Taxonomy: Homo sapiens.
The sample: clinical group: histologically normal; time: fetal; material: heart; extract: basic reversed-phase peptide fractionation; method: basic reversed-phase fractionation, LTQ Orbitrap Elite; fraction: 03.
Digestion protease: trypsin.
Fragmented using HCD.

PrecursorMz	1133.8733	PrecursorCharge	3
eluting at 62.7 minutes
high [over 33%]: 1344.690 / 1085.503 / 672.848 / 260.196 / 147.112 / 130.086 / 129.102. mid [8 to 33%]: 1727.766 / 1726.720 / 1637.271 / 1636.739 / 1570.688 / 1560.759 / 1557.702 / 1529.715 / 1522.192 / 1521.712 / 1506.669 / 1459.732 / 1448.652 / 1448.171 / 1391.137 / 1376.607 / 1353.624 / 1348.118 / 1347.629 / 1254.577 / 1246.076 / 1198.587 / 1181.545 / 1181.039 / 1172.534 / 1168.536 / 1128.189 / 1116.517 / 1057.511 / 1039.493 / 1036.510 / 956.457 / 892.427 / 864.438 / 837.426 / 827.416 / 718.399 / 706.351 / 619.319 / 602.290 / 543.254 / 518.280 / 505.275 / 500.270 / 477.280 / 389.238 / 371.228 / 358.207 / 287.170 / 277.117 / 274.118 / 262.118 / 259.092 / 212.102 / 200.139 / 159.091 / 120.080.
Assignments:
y1	147.112
y2	260.196
y3	389.238
y4	518.280
y6	718.399
y11	1344.690
y11++	672.848
y12	1459.732
y13	1560.759
y14++	837.426
y19++	1116.517
y20++	1181.039
y21++	1254.577
y22++	1347.629
y23++	1391.137
y24++	1448.171
b2	200.139
b3	287.170
b4	358.207
b5	505.275
b6	619.319
b7	706.351
b8	892.427
b9	1039.493
b10	1168.536
b12	1353.624
b15	1726.720
b27++	1570.688
y1-H2O	129.102
y1-NH3	130.086
y3-H2O	371.228
y4-H2O	500.270
y20-NH3++	1172.534
y21-NH3++	1246.076
b6-NH3	602.290
b24-NH3++	1376.607
a5	477.280
a8	864.438
precursor-NH3+++	1128.189
internal-EE	259.092
internal-FN	262.118
internal-SW	274.118
internal-FE	277.117
immonium F	120.080
immonium W	159.091
y20++ M+1	1181.545
Top candidate: KASAFNSWFENAEEDLTDPVRC[Carbamidomethyl]NSLEEIK - fairly confident, 90%
Mods: carbamidomethylation on C22
Chemical formula: C147H223N39O52S
Monoisotopic mass: 3398.5725 Da
Precursor error: +7.5 ppm
Explained intensity: 80%
Cleavages seen: 19 of 28
From protein: Spectrin alpha chain, non-erythrocytic 1 (SPTAN1, Q13813)
Location: 2099-2127
Residues the ladder does not order: K1-A2, N11-A12, E13-D15, P19-N23, S24-L25